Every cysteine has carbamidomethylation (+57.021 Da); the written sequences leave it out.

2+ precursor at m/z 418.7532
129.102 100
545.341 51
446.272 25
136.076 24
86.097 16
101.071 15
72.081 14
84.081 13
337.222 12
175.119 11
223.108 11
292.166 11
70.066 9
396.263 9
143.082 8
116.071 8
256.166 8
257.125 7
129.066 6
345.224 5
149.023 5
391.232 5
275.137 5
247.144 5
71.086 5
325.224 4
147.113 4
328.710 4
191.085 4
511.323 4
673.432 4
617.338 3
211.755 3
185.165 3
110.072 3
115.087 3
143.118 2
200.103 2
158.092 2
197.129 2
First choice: YKVTGLR (confidence 99%)
PTMs: none | Precursor mass error: +0.3 ppm | Bond coverage: 5 of 6 | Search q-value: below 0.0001 | Source protein: Titin (Ttn, A2ASS6) | Residues: 18963-18969 | Protein's organism: Mus musculus | Order not fixed by the main ion series: G5-L6
Fragment assignments: y(1) 175.12; y(3) 345.22; y(4) 446.27; y(5) 545.34; y(6) 673.43; y(6)^2 337.22; b(2) 292.17; b(3) 391.23; y(1)-NH3 158.09; y(6)-NH3^2 328.71; b(2)-NH3 275.14; imm. V 72.08; imm. K-NH3 84.08; imm. L/I 86.10; imm. Y 136.08

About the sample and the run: Source species: Mus musculus. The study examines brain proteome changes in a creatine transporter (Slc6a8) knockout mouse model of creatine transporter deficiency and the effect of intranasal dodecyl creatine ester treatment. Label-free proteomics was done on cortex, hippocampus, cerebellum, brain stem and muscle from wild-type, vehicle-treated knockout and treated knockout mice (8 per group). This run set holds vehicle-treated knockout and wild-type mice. The proteins had been digested by trypsin. Instrument and fragmentation method: Q Exactive HF, HCD.